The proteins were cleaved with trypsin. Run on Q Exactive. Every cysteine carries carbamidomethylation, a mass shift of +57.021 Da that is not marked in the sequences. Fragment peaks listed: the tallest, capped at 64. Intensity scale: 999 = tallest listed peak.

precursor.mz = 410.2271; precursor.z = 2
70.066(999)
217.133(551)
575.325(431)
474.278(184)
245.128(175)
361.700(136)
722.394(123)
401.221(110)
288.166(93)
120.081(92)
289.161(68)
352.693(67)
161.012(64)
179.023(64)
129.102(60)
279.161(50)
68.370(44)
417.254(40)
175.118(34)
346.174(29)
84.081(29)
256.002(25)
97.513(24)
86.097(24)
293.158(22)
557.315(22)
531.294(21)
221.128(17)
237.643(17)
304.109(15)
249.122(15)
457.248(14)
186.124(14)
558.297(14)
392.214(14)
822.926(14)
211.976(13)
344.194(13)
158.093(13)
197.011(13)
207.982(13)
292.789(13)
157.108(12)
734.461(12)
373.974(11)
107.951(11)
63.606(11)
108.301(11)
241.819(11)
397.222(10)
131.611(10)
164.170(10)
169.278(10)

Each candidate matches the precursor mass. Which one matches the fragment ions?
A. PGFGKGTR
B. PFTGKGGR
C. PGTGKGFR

B - PFTGKGGR.

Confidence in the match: almost certain, 99%
Peak assignments:
175.118 y1
289.161 y3
417.254 y4
474.278 y5
237.643 y5^2
575.325 y6
288.166 y6^2
722.394 y7
361.700 y7^2
245.128 b2
346.174 b3
531.294 b5
157.108 y1-H2O
158.093 y1-NH3
457.248 y5-NH3
557.315 y6-H2O
558.297 y6-NH3
279.161 y6-H2O^2
352.693 y7-H2O^2
217.133 a2
401.221 parent-H2O^2
186.124 GK internal
221.128 FT-CO internal
249.122 FT internal
344.194 TGKG internal
70.066 P immonium
84.081 K-NH3 immonium
120.081 F immonium